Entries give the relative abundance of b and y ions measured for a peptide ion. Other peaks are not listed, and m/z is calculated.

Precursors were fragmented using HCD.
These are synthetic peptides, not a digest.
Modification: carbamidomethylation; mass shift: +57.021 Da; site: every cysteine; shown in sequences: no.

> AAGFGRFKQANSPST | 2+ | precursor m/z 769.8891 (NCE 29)
143.08 9 b2
200.10 9 b3
207.10 9 y2
304.15 100 y3
391.18 26 y4
482.26 2 b9++
517.78 2 b10++
560.29 9 b6
574.80 9 b11++
576.26 4 y6
618.32 24 b12++
666.84 11 b13++
670.34 2 y12++
698.85 11 y13++
704.32 4 y7
707.36 7 b7
710.36 20 b14++
734.37 4 y14++
835.46 17 b8
963.52 13 b9
1034.55 11 b10
1148.60 22 b11
1192.61 4 y11
1235.63 30 b12

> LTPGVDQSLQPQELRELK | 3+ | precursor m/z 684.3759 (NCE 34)
147.11 12 y1
215.14 23 b2
260.20 15 y2
329.72 1 y5++
389.24 1 y3
506.79 37 y8++
545.34 6 y4
570.82 2 y9++
627.36 2 y10++
658.42 15 y5
670.88 6 y11++
734.91 11 y12++
787.47 14 y6
792.42 15 y13++
798.40 2 b8
831.94 2 b15++
841.96 6 y14++
870.47 17 y15++
915.53 8 y7
918.99 32 y16++
1012.58 100 y8
1140.64 12 y9
1253.72 5 y10
1340.75 7 y11
1468.81 2 y12
1583.84 1 y13

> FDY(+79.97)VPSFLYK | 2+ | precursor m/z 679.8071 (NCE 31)
147.11 22 y1
263.10 30 b2
310.18 14 y2
423.26 7 y3
506.13 68 b3
570.33 6 y4
605.20 5 b4
754.41 100 y6
853.48 14 y7
1096.51 16 y8
1211.54 12 y9

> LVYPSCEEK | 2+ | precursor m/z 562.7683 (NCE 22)
213.16 63 b2
276.16 1 y2
375.16 7 y6++
376.22 20 b3
456.69 100 y7++
506.23 1 y8++
652.26 4 y5
749.31 78 y6
912.38 84 y7
1011.45 4 y8

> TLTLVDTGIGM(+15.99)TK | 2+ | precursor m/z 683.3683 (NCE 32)
147.11 3 y1
215.14 100 b2
248.16 7 y2
316.19 47 b3
395.20 8 y3
452.22 35 y4
528.34 4 b5
565.30 9 y5
622.32 27 y6
723.37 41 y7
838.40 87 y8
937.47 81 y9
1050.55 27 y10
1151.60 45 y11

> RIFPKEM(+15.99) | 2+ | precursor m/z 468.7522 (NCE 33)
166.05 46 y1
270.19 14 b2
295.10 12 y2
321.71 10 b5++
386.23 45 b6++
417.26 100 b3
423.19 8 y3
514.31 9 b4
520.24 24 y4
642.41 81 b5
667.31 6 y5
771.45 34 b6

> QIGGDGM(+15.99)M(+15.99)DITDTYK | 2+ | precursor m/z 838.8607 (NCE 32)
147.11 50 y1
242.15 20 b2
299.17 10 b3
310.18 42 y2
356.19 7 b4
411.22 56 y3
526.25 48 y4
575.24 17 y9++
603.75 8 y10++
627.30 100 y5
661.27 9 y11++
689.78 11 y12++
718.29 19 y13++
740.38 42 y6
855.41 36 y7
1002.44 37 y8
1149.48 7 y9
1206.50 17 y10
1321.53 9 y11
1378.55 9 y12
1435.57 35 y13
1548.66 7 y14

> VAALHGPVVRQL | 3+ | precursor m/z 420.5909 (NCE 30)
132.10 10 y1
171.11 18 b2
242.15 3 b3
260.16 1 y2
323.69 1 b7++
356.23 3 y6++
416.26 7 y3
453.27 100 y8++
492.29 8 b5
500.81 1 b10++
509.81 12 y9++
545.33 25 y10++
580.85 72 y11++
614.40 4 y5
646.37 2 b7
711.45 41 y6
745.44 1 b8
768.47 83 y7
905.53 12 y8

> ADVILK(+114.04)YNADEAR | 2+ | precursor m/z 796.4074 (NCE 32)
175.12 13 y1
187.07 6 b2
246.16 13 y2
286.14 64 b3
375.20 15 y3
399.22 27 b4
490.23 7 y4
512.31 6 b5
540.76 9 y8++
561.26 8 y5
597.30 9 y9++
675.31 32 y6
754.45 4 b6
838.37 100 y7
1080.51 82 y8
1193.59 73 y9
1306.68 18 y10

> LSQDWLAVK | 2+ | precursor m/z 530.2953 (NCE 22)
147.11 24 y1
201.12 58 b2
246.18 13 y2
317.22 23 y3
329.18 4 b3
430.24 80 y7++
430.30 12 y4
444.21 10 b4
473.75 33 y8++
616.38 20 y5
630.29 5 b5
731.41 58 y6
743.37 6 b6
814.41 7 b7
859.47 100 y7
913.48 11 b8
946.50 86 y8

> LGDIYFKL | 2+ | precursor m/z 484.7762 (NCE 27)
132.10 10 y1
171.11 25 b2
260.20 25 y2
286.14 45 b3
399.22 6 b4
407.27 19 y3
428.23 1 y7++
562.29 5 b5
570.33 47 y4
683.41 21 y5
709.36 5 b6
798.44 42 y6
837.45 6 b7
855.46 100 y7

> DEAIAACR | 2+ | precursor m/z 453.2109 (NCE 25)
175.12 2 y1
245.08 66 b2
295.66 2 y5++
316.11 62 b3
335.15 3 y2
406.19 21 y3
429.20 7 b4
477.22 100 y4
500.24 2 b5
590.31 45 y5
661.35 56 y6

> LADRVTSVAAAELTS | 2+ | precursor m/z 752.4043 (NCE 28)
106.05 2 y1
185.13 3 b2
207.10 40 y2
300.16 2 b3
320.18 12 y3
421.74 5 b8++
456.26 7 b4
457.26 35 b9++
492.78 82 b10++
528.30 75 b11++
555.32 5 b5
591.30 3 y6
592.82 70 b12++
649.36 8 b13++
656.37 12 b6
662.34 3 y7
699.88 53 b14++
743.40 45 b7
842.47 34 b8
913.51 39 b9
1184.63 100 b12
1297.71 28 b13